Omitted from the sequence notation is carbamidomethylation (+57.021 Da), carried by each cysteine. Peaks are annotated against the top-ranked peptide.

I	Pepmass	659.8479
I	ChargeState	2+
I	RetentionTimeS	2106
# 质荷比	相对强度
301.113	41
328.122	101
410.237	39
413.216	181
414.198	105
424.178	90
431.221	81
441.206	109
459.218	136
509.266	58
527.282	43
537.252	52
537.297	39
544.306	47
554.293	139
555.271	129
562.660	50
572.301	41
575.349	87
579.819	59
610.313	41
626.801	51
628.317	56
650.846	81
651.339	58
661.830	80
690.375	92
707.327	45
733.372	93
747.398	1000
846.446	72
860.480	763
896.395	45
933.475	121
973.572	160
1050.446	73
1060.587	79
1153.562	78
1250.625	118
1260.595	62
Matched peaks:
- y5, 575.35
- y6, 690.38
- y7, 747.40
- y8, 860.48
- y9, 973.57
- y10, 1060.59
- b5, 459.22
- b6, 572.30
- b4-H2O, 328.12
- b5-H2O, 441.21
- b6-H2O, 554.29
- b6-NH3, 555.27
- a5, 431.22
- a6, 544.31
- p-H2O++, 650.85
- p-NH3++, 651.34
Assignment: GSNSLLGDTSLVR
Est. probability: 99%
Modified residues: none; Monoisotopic mass: 1317.6888 Da; Mass error: -5.8 ppm; Backbone bonds with an ion: 6 of 12; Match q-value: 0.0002; Neutral mass: 1317.681 Da; Cleavage: one end was not made by the enzyme; Order not fixed by the main ion series: G1-N3, T9-R13

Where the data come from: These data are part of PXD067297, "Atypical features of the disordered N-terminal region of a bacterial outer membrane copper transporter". Organism: Caulobacter vibrioides NA1000. Recorded for this sample: strain: NA1000; medium: PYE. Digestion of the proteins employed trypsin. Spectra from timsTOF Pro.